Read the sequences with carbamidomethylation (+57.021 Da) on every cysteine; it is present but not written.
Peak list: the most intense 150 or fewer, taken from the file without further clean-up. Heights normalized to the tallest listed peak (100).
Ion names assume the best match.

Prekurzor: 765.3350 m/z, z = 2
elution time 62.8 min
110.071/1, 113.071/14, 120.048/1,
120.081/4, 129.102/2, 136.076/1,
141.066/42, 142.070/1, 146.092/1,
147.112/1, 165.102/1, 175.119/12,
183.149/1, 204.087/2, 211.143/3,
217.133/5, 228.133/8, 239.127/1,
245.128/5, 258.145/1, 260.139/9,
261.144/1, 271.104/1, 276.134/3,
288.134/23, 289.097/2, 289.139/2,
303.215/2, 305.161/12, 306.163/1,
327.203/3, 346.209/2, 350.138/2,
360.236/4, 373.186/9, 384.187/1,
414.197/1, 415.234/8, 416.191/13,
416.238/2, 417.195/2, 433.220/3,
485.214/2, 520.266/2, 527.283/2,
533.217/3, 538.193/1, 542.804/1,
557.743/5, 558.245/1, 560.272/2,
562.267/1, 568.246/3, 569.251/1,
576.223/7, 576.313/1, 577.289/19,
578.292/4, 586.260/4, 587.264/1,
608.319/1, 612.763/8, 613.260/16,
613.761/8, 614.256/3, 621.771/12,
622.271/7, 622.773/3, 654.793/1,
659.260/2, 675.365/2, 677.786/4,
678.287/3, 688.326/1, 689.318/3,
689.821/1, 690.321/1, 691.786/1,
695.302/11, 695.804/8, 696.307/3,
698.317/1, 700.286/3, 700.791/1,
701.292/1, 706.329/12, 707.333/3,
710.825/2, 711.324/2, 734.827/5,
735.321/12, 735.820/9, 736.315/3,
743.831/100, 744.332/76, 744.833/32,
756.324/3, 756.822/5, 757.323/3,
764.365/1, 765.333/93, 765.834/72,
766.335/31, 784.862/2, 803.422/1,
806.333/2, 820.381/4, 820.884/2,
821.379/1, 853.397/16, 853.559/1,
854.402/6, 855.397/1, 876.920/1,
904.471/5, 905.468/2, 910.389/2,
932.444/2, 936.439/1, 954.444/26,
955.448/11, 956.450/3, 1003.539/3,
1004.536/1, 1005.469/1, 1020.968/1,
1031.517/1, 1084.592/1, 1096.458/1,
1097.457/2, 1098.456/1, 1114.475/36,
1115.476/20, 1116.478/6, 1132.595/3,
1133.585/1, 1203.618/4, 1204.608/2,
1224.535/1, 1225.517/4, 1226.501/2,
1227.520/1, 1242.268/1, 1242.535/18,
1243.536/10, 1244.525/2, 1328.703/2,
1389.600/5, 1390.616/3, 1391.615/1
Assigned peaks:
a1+: 113.071
Imm-F: 120.081
b1+: 141.066
b1+ isotope: 142.070
y1+: 175.119
a2+: 260.139
a2+ isotope: 261.144
int(FQ): 276.134
b2+: 288.134
int(QC): 289.097
b2+ isotope: 289.139
y2+: 303.215
y3+: 360.236
b3+: 416.191
b3+ isotope: 417.195
y4+: 520.266
int(CTFE): 538.193
y9++: 557.743
y9++ isotope: 558.245
b4+: 576.223
y5+: 577.289
y5+ isotope: 578.292
y10-H2O++: 612.763
y10-NH3++: 613.260
y10-NH3++ isotope: 613.761
y10-NH3++ 2nd isotope: 614.256
y10++: 621.771
y10++ isotope: 622.271
y10++ 2nd isotope: 622.773
b5-H2O+: 659.260
y6-H2O+: 688.326
y11++: 695.302
y11++ isotope: 695.804
y11++ 2nd isotope: 696.307
y6+: 706.329
y6+ isotope: 707.333
precursor-H2O++: 756.324
precursor-NH3++: 756.822
precursor-NH3++ isotope: 757.323
precursor++: 765.333
precursor++ isotope: 765.834
precursor++ 2nd isotope: 766.335
b6-H2O+: 806.333
y7+: 853.397
y7+ isotope: 854.402
y7+ 2nd isotope: 855.397
y8-H2O+: 936.439
y8+: 954.444
y8+ isotope: 955.448
y8+ 2nd isotope: 956.450
y9-H2O+: 1096.458
y9-NH3+: 1097.457
y9-NH3+ isotope: 1098.456
y9+: 1114.475
y9+ isotope: 1115.476
y9+ 2nd isotope: 1116.478
y10-H2O+: 1224.535
y10-NH3+: 1225.517
y10+: 1242.535
y10+ isotope: 1243.536
y11+: 1389.600
First choice: [Carbamyl]-PFQCTFEGCGKR
Confidence in the match: high
Modifications: carbamylation on the N-terminus; Elemental formula: C64H96N20O20S2; Explained intensity: 61%; Bonds covered: 11 of 11; Neutral mass: 1528.655 Da

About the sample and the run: The origin of the sample is Homo sapiens. Experimental condition: strain: U2OS; treatment: hydroxyurea; time: 2 h; extract: His10-SUMO-2 conjugate purification (denaturing). The sample was digested using trypsin. Fragmented by HCD.